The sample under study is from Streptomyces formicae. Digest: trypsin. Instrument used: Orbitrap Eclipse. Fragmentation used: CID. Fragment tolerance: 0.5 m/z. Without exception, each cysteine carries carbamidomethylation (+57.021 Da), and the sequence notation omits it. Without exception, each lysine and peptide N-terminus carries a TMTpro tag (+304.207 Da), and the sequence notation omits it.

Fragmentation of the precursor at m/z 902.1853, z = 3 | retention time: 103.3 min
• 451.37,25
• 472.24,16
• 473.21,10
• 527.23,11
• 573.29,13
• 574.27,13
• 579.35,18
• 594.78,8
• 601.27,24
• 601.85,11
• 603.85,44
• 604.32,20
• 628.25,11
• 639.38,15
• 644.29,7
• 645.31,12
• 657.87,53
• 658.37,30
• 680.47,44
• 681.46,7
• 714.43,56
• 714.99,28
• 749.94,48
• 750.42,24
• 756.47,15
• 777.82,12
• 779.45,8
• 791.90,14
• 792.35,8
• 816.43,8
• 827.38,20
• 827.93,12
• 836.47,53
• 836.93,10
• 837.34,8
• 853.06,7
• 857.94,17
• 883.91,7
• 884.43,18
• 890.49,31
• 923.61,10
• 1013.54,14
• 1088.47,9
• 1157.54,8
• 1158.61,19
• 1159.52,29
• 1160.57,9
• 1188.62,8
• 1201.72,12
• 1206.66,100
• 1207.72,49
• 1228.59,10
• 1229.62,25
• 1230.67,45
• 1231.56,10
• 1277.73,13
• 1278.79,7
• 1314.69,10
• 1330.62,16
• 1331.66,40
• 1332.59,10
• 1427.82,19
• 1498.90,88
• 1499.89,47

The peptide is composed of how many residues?
19 residues in total.

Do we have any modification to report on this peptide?
None to report.

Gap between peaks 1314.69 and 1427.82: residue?
Measured gap 113.13 versus residue mass 113.08: a match to leucine or isoleucine (L/I).

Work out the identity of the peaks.
451.37 y1, 579.35 y2, 680.47 y3, 779.45 y4, 836.47 y5, 923.61 y6, 1206.66 y8, 603.85 y8++, 1277.73 y9, 639.38 y9++, 890.49 b5, 1201.72 b8, 1314.69 b9, 657.87 b9++, 1427.82 b10, 714.43 b10++, 1498.90 b11, 749.94 b11++, 1013.54 b16++, 1188.62 y8-H2O, 681.46 y3 iso1, 1207.72 y8 iso1, 1278.79 y9 iso1, 1499.89 b11 iso1

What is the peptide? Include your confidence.
ITELEPDVILAPWSGVTQK (prob. 99%)

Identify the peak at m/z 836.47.
The peak at m/z 836.47 is assigned to y5, which represents the last 5 residues (GVTQK), charge 1+.

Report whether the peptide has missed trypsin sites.
Zero missed sites.

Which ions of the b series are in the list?
b5, b8, b9, b10, b11 and b16.

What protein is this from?
Putative ABC transporter, periplasmic iron-siderophore binding protein (KY5_7488c, A0A291QLW3), residues 131 to 149.